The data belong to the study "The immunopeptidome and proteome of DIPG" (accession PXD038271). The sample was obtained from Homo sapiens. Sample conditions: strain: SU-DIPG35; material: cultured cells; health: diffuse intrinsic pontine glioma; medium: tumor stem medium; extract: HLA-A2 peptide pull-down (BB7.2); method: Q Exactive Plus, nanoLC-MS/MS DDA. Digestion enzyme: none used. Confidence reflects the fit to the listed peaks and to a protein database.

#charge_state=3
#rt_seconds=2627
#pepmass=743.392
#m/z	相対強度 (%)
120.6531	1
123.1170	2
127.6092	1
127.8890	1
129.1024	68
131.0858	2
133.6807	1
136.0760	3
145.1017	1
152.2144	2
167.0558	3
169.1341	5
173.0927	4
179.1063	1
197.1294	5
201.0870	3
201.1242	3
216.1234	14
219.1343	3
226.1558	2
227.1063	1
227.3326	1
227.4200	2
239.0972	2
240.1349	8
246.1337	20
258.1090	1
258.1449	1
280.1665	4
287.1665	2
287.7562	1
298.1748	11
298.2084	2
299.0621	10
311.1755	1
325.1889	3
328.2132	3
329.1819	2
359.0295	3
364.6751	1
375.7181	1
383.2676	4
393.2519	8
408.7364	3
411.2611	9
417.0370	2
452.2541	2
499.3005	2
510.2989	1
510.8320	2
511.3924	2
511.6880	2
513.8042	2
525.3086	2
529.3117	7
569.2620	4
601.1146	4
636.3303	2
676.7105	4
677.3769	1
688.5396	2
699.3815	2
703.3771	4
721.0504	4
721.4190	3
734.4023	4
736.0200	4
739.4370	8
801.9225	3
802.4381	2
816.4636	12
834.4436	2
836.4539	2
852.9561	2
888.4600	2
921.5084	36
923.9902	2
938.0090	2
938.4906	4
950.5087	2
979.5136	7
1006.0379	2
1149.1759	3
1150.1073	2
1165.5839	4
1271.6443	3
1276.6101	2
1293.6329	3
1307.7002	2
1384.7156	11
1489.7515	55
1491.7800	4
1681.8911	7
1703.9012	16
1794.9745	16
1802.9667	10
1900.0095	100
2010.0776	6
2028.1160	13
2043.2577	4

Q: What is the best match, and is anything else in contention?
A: AEKPVTLPVQEDPKKAYDLS
ID confidence: very high

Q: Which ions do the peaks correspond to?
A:
1900.0095	y17
1489.7515	y13
921.5084	y8
1703.9012	y15
2028.1160	y18
298.1748	int(PVT)
1802.9667	y16
411.2611	int(PVTL)
739.4370	b7
240.1349	int(EK-H2O)
2010.0776	b18
197.1294	int(PV)
169.1341	int(PV-CO)
569.2620	int(PVQED)
280.1665	int(PVT-H2O)
703.3771	int(PKKAYD)
1165.5839	y10
676.7105	y18+++
173.0927	a2
721.4190	b7-H2O
325.1889	int(PVQ)
1293.6329	y11
201.1242	y2-H2O
801.9225	y14++
201.0870	b2
136.0760	immonium Y
219.1343	y2
1006.0379	y18-NH3++
1307.7002	b12
950.5087	y17++
1276.6101	y11-NH3
525.3086	b5
329.1819	b3
226.1558	int(KP)
452.2541	y8-H2O++
258.1090	int(QE)
258.1449	int(EK)
311.1755	b3-H2O